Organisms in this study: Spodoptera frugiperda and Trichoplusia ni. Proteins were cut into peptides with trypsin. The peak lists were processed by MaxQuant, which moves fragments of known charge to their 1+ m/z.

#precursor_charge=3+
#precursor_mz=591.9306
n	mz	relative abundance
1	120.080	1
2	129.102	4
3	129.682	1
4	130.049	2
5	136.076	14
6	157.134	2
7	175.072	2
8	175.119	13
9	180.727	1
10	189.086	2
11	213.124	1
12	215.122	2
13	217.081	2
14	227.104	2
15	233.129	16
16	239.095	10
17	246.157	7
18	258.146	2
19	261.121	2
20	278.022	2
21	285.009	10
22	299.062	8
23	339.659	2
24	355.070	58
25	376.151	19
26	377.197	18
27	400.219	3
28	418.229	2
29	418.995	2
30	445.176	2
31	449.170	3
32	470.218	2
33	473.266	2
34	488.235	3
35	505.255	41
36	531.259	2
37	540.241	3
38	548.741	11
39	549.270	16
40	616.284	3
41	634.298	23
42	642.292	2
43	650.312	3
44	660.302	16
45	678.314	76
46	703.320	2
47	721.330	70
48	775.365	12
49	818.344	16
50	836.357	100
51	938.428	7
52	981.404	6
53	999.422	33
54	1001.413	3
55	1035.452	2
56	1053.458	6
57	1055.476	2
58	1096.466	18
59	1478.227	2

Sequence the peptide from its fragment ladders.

Precursor m/z 591.9306, charge 3+, neutral mass 1772.770 Da.

y ladder as read from the C-terminus, with water plus a proton (19.018) as the base:
y1 175.119: +156.101 = R
y2 246.157: +71.038 = A
y3 377.197: +131.040 = M
y4 505.255: +128.058 = Q
y5 634.298: +129.043 = E
y6 721.330: +87.032 = S
y7 836.357: +115.027 = D
y8 999.422: +163.065 = Y
y9 1096.466: +97.044 = P
Spacing between the final y ion and MH+: 677.31 = a gap that this step does not resolve

Take a proton (1.007) as the start and read the b series from the N-terminus:
b 418.229: +417.222 = a gap that this step does not resolve
b 549.270: +131.041 = M
b 678.314: +129.044 = E
b 775.365: +97.051 = P
b 938.428: +163.063 = Y
b 1053.458: +115.030 = D

Putting the steps together: <gap 417.222>MEPYDSEQMAR. This is not a full sequence.

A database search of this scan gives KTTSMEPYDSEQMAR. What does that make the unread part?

KTTS accounts for the 417.222 gap (calc. 417.222).
The peptide's calculated mass is 1772.771 Da.

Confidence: almost certain
Peak annotations: {"imm. Y": 136.076, "y1": 175.119, "TS internal": 189.086, "b2-NH3": 213.124, "SE internal": 217.081, "EP internal": 227.104, "PY-CO internal": 233.129, "y2": 246.157, "PY internal": 261.121, "b6++": 339.659, "PYD internal": 376.151, "y3": 377.197, "b4-H2O": 400.219, "b4": 418.229, "SMEP internal": 445.176, "TSME internal": 449.170, "y4": 505.255, "b5-H2O": 531.259, "y9++": 548.741, "b5": 549.270, "y5-H2O": 616.284, "y5": 634.298, "b6-H2O": 660.302, "b6": 678.314, "y6-H2O": 703.320, "y6": 721.330, "b7": 775.365, "y7-H2O": 818.344, "y7": 836.357, "b8": 938.428, "y8-H2O": 981.404, "y8": 999.422, "b9-H2O": 1035.452, "b9": 1053.458, "y9": 1096.466}